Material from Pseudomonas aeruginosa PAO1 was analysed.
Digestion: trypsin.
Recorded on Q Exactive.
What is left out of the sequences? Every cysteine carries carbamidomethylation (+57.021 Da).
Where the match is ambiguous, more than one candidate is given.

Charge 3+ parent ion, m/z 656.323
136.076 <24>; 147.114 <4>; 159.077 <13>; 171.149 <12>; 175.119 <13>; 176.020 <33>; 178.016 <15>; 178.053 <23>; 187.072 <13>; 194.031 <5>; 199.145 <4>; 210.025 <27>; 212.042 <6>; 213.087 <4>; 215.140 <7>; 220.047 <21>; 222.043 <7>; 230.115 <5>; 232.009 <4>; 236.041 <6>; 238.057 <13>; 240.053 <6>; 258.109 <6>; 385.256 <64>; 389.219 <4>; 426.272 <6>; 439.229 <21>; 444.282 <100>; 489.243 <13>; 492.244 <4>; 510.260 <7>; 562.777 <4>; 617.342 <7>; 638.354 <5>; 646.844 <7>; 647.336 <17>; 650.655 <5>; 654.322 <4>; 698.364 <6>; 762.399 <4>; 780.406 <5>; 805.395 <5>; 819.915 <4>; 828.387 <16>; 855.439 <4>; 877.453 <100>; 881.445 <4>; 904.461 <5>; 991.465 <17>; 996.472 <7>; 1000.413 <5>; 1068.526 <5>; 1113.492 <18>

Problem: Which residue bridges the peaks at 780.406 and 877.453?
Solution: The interval measures 97.047 and matches proline (P), residue mass 97.053.

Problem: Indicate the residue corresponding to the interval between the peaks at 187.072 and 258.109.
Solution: The separation is 71.037, consistent with alanine (A) at residue mass 71.037.

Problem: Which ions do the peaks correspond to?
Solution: 175.119 = y1, 489.243 = y4, 617.342 = y5, 780.406 = y6, 877.453 = y7, 439.229 = y7++, 698.364 = y12++, 762.399 = y13++, 819.915 = y14++, 855.439 = y15++, 187.072 = b2, 258.109 = b3, 828.387 = b9, 991.465 = b10, 654.322 = y11-NH3++, 159.077 = a2, 230.115 = a3, 650.655 = precursor-NH3+++, 389.219 = PYK internal, 136.076 = imm(Y)

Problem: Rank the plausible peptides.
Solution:
#1 N(+0.98)AAADKAGQYVPYKGEQR - 98%

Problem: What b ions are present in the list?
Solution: b2, b3, b9 and b10.

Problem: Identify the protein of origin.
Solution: phosphoribosylglycinamide formyltransferase 1 (pvdF, Q9I184), residues 14 to 31.